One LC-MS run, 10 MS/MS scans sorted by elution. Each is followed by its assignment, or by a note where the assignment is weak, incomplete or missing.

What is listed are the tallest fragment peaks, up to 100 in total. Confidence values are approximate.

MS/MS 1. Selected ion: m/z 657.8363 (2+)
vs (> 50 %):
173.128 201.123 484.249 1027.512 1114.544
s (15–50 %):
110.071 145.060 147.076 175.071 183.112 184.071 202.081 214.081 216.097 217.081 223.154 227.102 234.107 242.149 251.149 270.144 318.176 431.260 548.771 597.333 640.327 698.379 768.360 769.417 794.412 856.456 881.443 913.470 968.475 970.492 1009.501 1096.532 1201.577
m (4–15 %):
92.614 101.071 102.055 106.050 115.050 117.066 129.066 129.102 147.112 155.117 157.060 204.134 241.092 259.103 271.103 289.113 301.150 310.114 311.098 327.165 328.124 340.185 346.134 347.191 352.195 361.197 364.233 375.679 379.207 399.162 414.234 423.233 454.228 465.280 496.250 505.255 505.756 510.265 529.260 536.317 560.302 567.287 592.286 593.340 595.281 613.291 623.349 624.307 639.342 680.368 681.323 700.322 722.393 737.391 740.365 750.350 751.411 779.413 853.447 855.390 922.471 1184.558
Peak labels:
mz,ion
347.191,y3
505.255,y5
592.286,y6
881.443,b7
968.475,b8
1096.532,b9
548.771,b9++
201.123,y2-H2O
853.447,a7
101.071,Imm-Q
110.071,Imm-H
Shortlist: {"RRHLC[Carbamidomethyl]SASQSI": "tentative"}

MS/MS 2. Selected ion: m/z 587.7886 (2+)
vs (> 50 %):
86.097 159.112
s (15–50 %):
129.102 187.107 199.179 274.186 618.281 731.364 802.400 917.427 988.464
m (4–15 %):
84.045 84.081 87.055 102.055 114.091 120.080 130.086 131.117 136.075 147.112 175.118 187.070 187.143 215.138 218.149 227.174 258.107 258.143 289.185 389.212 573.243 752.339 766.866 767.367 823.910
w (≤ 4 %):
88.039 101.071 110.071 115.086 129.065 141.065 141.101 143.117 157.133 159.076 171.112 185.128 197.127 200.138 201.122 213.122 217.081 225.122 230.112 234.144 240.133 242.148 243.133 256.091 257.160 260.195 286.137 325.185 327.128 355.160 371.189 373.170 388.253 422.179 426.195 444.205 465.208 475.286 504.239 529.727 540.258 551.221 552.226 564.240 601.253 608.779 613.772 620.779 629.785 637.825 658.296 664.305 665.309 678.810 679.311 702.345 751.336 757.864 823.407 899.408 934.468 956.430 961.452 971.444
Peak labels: none made
Shortlist: unidentified

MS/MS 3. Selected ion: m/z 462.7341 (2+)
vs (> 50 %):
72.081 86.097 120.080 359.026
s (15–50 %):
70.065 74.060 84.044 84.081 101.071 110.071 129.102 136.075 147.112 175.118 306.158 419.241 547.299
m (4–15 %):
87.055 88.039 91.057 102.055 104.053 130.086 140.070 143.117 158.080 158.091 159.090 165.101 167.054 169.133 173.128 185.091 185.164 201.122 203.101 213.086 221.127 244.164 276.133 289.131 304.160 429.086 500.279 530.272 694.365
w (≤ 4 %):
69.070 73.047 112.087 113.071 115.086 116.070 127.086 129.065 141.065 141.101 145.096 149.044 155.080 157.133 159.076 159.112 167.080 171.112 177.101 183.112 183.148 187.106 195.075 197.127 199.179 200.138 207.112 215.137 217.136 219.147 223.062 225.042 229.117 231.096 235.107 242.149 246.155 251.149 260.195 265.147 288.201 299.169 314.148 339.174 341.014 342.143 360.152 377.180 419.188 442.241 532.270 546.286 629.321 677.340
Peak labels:
mz,ion
175.118,y1
306.158,y2
419.241,y3
547.299,y4
694.365,y5
231.096,b2
158.091,y1-NH3
289.131,y2-NH3
530.272,y4-NH3
677.340,y5-NH3
339.174,y5-NH3++
213.086,b2-H2O
360.152,b3-H2O
102.055,a1
203.101,a2
377.180,internal TFQ
74.060,Imm-T
84.044,Imm-E-H2O
86.097,Imm-L/I
101.071,Imm-Q
104.053,Imm-M
112.087,Imm-R-NH3
120.080,Imm-F
Shortlist: {"ETFQIMR": "fairly confident"}
Theoretical neutral mass: 923.4535 Da | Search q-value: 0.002

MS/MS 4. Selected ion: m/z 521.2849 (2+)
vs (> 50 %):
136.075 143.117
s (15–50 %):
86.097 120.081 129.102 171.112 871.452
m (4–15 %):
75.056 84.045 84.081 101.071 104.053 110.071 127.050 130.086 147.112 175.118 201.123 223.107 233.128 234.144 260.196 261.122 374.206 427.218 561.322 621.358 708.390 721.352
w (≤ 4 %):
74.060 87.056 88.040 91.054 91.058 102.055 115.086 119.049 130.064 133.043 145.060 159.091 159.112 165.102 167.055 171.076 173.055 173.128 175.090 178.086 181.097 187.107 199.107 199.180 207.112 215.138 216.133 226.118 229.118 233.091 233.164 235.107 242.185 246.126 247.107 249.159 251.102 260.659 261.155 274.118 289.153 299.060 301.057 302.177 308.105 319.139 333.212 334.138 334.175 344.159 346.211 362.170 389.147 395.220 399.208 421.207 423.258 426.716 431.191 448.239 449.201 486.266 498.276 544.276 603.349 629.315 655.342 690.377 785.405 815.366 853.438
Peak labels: none made
Shortlist: unknown

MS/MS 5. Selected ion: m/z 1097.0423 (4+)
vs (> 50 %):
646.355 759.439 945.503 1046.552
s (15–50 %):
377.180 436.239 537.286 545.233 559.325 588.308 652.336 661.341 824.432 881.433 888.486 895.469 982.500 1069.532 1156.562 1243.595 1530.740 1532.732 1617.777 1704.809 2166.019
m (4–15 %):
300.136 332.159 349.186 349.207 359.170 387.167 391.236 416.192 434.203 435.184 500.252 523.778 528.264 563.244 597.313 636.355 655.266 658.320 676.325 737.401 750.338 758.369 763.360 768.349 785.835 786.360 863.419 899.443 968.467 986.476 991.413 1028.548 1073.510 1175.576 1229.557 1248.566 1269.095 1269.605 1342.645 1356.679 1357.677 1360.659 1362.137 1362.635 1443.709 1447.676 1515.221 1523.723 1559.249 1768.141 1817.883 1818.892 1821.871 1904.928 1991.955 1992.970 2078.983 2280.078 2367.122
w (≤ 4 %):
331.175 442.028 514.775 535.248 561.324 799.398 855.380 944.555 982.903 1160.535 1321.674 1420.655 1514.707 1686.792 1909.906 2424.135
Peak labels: none made
Shortlist: unassigned

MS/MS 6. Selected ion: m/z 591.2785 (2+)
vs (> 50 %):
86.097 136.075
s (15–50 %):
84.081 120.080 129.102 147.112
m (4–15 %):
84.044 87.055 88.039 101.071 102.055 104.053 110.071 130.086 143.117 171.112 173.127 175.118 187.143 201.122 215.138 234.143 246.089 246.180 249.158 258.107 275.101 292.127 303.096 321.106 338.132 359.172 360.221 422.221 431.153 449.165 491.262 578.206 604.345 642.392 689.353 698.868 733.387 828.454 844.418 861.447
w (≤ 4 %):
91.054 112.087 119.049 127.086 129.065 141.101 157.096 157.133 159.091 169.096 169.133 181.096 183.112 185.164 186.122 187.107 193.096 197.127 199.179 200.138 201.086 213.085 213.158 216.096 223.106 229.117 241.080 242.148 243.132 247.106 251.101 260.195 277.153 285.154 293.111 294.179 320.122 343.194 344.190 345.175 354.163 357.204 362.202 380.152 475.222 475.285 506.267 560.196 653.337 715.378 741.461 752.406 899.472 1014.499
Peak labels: none made
Shortlist: unknown

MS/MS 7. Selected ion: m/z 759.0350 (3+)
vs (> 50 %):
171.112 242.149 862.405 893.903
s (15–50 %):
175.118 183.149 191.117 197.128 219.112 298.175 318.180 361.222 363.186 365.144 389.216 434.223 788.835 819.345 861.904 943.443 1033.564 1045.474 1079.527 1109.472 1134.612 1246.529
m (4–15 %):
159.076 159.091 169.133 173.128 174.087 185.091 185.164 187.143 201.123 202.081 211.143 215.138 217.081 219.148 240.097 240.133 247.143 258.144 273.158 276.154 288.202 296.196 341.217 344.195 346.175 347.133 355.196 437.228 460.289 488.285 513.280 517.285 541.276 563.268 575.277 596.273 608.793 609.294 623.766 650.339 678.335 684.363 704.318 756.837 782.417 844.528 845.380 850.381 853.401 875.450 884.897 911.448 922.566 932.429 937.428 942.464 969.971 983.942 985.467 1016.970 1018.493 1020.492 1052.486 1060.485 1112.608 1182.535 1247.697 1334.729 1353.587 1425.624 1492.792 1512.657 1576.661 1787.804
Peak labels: none made
Shortlist: none found

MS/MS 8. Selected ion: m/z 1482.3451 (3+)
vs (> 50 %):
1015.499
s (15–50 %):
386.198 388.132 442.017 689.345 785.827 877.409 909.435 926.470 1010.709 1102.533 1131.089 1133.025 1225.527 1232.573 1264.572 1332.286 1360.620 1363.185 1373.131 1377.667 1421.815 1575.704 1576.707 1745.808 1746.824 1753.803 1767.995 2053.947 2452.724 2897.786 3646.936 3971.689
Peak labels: none made
Shortlist: not identified

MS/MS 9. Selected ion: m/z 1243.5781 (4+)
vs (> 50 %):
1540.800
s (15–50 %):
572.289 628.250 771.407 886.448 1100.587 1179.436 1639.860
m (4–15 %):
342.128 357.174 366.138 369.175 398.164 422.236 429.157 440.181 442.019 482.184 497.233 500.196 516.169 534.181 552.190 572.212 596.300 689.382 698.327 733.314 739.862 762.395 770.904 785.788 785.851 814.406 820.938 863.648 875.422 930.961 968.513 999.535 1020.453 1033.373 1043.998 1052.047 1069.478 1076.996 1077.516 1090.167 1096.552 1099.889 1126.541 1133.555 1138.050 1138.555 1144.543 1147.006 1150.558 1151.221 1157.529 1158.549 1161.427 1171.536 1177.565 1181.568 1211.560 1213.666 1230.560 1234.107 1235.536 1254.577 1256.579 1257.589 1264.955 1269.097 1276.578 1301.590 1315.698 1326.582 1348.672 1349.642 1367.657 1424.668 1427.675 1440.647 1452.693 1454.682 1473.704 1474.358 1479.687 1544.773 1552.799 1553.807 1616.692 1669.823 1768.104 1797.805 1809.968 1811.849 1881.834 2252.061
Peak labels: none made
Shortlist: unassigned

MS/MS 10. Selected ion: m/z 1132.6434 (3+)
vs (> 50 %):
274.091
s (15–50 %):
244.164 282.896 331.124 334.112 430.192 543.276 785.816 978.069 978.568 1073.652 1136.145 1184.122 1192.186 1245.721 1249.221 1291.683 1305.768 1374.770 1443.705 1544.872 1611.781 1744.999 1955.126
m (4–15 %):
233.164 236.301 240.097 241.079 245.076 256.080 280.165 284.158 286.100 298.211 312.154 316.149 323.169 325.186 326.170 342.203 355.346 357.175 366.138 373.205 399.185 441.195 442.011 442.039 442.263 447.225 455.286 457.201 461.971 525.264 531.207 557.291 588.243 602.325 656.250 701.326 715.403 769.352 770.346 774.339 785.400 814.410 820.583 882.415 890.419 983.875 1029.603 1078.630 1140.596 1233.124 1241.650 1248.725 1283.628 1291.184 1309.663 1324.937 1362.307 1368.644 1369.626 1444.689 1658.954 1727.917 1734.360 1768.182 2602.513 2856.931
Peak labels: none made
Shortlist: unassigned

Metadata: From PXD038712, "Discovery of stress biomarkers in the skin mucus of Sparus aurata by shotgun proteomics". Sampled organism(s): Sparus aurata. Recorded for this sample: material: skin mucus; treatment: hypoxia. Protease: trypsin. Mass spectrometer used: Q Exactive.